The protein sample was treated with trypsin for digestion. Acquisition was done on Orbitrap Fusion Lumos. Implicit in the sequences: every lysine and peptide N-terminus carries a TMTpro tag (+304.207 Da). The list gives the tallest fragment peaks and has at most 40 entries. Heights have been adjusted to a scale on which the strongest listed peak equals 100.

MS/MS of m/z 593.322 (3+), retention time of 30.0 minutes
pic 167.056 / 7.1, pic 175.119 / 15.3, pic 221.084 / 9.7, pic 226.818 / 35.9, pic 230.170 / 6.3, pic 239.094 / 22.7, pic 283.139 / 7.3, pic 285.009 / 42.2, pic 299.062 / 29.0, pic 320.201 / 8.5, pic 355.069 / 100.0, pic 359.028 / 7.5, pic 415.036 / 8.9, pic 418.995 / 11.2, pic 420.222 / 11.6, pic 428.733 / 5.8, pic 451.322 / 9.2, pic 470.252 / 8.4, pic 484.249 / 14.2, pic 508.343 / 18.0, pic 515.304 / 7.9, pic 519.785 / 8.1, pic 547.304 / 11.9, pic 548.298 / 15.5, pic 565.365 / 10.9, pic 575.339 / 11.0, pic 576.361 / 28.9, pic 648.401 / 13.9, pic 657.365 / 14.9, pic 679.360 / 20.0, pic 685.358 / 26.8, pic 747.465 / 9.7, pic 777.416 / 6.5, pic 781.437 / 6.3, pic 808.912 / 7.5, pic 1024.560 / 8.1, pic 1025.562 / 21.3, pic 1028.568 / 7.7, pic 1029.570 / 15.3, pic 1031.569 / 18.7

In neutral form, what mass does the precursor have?
From (m/z − 1.00728) × 3 we get 1776.944 Da.

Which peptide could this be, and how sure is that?
ENHPGQVM[+15.9949]NK
P(correct): 99%

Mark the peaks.
420.22 (b(5) 2+), 451.32 (y(1)), 484.25 (b(6) 2+), 515.30 (y(7)-CH4SO 2+), 547.30 (y(7) 2+), 548.30 (b(2)), 565.37 (y(2)), 648.40 (y(3)-CH4SO), 657.37 (a(3)), 685.36 (b(3)), 747.47 (y(4)-CH4SO)

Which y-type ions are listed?
y1, y2 and y7.

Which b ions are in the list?
b2, b3, b5 and b6.

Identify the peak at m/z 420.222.
The signal at m/z 420.222 corresponds to b(5) 2+, namely the first 5 residues (ENHPG), charge 2+.